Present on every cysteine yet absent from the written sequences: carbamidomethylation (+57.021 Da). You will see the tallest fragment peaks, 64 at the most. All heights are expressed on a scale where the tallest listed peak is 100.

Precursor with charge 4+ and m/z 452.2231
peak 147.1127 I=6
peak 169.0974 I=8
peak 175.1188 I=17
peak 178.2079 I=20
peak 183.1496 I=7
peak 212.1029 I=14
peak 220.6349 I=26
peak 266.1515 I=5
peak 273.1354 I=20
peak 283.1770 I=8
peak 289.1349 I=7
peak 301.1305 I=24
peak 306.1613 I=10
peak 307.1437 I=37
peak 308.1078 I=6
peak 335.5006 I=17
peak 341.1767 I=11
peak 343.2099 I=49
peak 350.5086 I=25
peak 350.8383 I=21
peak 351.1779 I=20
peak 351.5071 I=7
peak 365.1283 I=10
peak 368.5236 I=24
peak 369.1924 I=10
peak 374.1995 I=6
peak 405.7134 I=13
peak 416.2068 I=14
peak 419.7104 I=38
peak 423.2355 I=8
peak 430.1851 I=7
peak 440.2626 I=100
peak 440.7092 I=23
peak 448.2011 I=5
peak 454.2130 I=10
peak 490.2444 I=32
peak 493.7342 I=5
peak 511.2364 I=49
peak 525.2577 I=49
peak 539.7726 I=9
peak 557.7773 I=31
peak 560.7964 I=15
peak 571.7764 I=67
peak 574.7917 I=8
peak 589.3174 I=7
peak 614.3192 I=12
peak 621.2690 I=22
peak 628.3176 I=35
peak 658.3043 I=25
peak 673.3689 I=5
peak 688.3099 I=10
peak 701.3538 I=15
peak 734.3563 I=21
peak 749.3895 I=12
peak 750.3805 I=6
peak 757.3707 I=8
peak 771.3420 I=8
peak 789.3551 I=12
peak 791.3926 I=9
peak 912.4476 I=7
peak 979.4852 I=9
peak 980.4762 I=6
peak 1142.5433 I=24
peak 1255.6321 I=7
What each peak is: 147.1127: y1 +K, 307.1437: y2 +C, 454.2130: y3 +F, 511.2364: y4 +G, 658.3043: y5 +F, 757.3707: y6 +V, 301.1305: b2 +HY, 448.2011: b3 +F, 701.3538: b5 +PR, 351.1779: b5(2+), 419.7104: b6(2+) +H, 525.2577: b8(2+) +PN, 350.5086: b8(3+), 574.7917: b9(2+) +V, 750.3805: b12(2+) +FGF, 289.1349: y2-H2O, 430.1851: b3-H2O, 273.1354: a2, 365.1283: int GFC
Putative peptide: HYFPRHPNVFGFCK
Confidence: 99%
Modified residues: only the fixed ones
Calculated monoisotopic mass: 1804.8620 Da
Precursor error: +0.7 ppm
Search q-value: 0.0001
Order not fixed by the main ion series: H1-Y2, P4-R5, P7-N8
Probable second peptide in the scan: GVAM(ox)HRPDVYLLPPAR/4 at m/z 452.75, with 175.1188: y1, 343.2099: y3, 440.2626: y4, 979.4852: b9, 1142.5433: b10, 1255.6321: b11

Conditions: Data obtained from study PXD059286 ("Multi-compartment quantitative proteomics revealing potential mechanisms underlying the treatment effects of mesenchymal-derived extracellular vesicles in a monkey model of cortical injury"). Organism(s): Macaca mulatta. Sample details: material: depleted plasma; health: cortical injury of primary motor cortex; time: 14 days after injury (before second infusion). Protease used: trypsin. The spectra come from Orbitrap Fusion Lumos, and fragmentation was by HCD.